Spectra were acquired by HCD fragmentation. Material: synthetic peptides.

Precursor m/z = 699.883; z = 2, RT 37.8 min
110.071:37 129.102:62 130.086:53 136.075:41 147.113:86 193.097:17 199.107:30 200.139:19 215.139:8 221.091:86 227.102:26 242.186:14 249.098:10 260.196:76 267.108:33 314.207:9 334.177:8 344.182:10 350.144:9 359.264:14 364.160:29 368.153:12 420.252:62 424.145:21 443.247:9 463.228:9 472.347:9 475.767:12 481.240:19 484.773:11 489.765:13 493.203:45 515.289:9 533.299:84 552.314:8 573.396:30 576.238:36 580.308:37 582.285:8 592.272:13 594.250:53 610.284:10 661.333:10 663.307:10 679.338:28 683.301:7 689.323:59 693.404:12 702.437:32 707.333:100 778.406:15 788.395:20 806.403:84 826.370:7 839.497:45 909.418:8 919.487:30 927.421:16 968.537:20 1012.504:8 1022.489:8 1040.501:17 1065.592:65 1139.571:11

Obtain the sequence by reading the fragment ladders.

The precursor is at m/z 699.883, its charge is 2+, and its neutral mass is 1397.751 Da.

y series | from C-terminus | start H2O + H+ (19.018):
y1 147.113: +128.095 = K
y2 260.196: +113.083 = L/I
y3 359.264: +99.068 = V
y4 472.347: +113.083 = L/I
y5 573.396: +101.049 = T
y6 702.437: +129.041 = E
y7 839.497: +137.060 = H
y8 968.537: +129.040 = E
y9 1065.592: +97.055 = P
Beyond the last y ion, up to the whole peptide (MH+): 333.17 = possibly F + W (order not shown)

b ladder (N-terminus first), start = proton (1.007):
b2 221.091: +220.084 = possibly G + Y (order not shown)
b3 334.177: +113.086 = L/I
b 826.370: +492.193 = an unresolved gap
b 927.421: +101.051 = T
b 1040.501: +113.080 = L/I
b 1139.571: +99.070 = V
Difference between MH+ less water and the last b ion: 241.18 = possibly K + L/I (order not shown)

Sequence with mass gaps: <gap 220.084>LPEHETLVLK. Leu and Ile weigh the same, so both are written L.

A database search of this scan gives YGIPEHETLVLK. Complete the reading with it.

220.084 Da is YG, whose residues add up to 220.085.
Its calculated mass is 1397.755 Da, and the precursor gives 1397.751.

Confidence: very high, 99%
Explained peaks: {"internal PEHETL": 707.33, "b2": 221.09, "y1": 147.11, "y9^2+": 533.30, "y2": 260.20, "y9": 1065.59, "y1-H2O": 129.10, "y7^2+": 420.25, "y1-NH3": 130.09, "internal PEHET": 594.25, "y7": 839.50, "internal PEHE": 493.20, "imm. Y": 136.08, "imm. H": 110.07, "internal EH": 267.11, "y6": 702.44, "y5": 573.40, "internal PE-CO": 199.11, "internal PEH": 364.16, "internal PE": 227.10, "y8": 968.54, "internal HETL": 481.24, "b9": 1040.50, "a2": 193.10, "b8": 927.42, "y3": 359.26, "y2-H2O": 242.19, "y8-H2O^2+": 475.77, "internal HET": 368.15, "y8^2+": 484.77, "b10": 1139.57, "internal EH-H2O": 249.10, "internal ETL": 344.18, "internal HET-H2O": 350.14, "internal TLV": 314.21, "internal ETLV": 443.25, "y4": 472.35, "a9": 1012.50, "b3": 334.18, "b9-H2O": 1022.49, "internal TL": 215.14, "b7": 826.37}